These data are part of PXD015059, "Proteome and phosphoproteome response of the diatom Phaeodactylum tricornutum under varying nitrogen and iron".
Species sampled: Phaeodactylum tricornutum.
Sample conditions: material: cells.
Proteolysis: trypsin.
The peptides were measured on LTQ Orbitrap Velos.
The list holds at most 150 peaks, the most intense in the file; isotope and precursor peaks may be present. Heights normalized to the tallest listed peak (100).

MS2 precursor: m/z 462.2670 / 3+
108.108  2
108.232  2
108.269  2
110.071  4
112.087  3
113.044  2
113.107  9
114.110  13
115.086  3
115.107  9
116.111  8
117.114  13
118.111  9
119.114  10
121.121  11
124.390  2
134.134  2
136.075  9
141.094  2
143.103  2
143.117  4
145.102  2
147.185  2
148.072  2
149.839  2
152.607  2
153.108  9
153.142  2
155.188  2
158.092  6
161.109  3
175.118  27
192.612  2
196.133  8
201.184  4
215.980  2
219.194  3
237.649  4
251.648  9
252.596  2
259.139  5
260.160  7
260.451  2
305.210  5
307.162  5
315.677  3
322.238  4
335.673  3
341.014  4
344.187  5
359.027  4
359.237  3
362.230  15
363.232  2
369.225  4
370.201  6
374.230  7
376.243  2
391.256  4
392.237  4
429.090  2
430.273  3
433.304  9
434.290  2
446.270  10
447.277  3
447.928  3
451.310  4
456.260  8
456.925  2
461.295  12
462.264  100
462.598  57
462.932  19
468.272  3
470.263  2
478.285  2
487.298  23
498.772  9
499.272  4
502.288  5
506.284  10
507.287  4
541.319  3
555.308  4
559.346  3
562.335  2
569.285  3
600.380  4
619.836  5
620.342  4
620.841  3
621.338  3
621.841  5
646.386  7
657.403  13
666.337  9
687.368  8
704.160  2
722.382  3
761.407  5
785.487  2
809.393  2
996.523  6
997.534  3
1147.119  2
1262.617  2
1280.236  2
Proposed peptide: (itraq8)-YRDSLGITR
Certainty: very high
PTMs: an iTRAQ 8-plex tag on the N-terminus | Elemental formula: C53[13C]7H101N18[15N]O18 | Precursor error: +1.0 ppm | Cleavages seen: 8 of 8 | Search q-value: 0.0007 | Source protein: Homoserine dehydrogenase (PTTT1_LOCUS54765, A0A8J9TFZ9) | Residues: 373-381 | Protein's organism: Phaeodactylum tricornutum | Observed mass: 1383.779 Da | Order taken from the database: none
Peak assignments: y(1) +R (175.118), y(4) +GIT (446.270), y(5) +L (559.346), y(6) +S (646.386), y(7) +D (761.407), b(1) +(itraq8)-Y (468.272), b(3)(2+) +RD (370.201), b(5)(2+) +SL (470.263), b(6) +G (996.523), b(6)(2+) (498.772), b(7)(2+) +I (555.308), y(1)-NH3 (158.092), y(2)-NH3 (259.139), b(3)-NH3 (722.382), b(4)-NH3 (809.393), p-H2O(3+) (456.260), p(3+) (462.264), immonium R-NH3 (112.087), immonium Y (136.075), cleaved tag (305.210), tag reporter (113.107), tag reporter (114.110), tag reporter (115.107), tag reporter (116.111), tag reporter (117.114), tag reporter (118.111), tag reporter (119.114), tag reporter (121.121), y(4) 13C (447.277), p(3+) 13C (462.598), p(3+) 13C2 (462.932), b(6)(2+) 13C (499.272), b(6) 13C (997.534)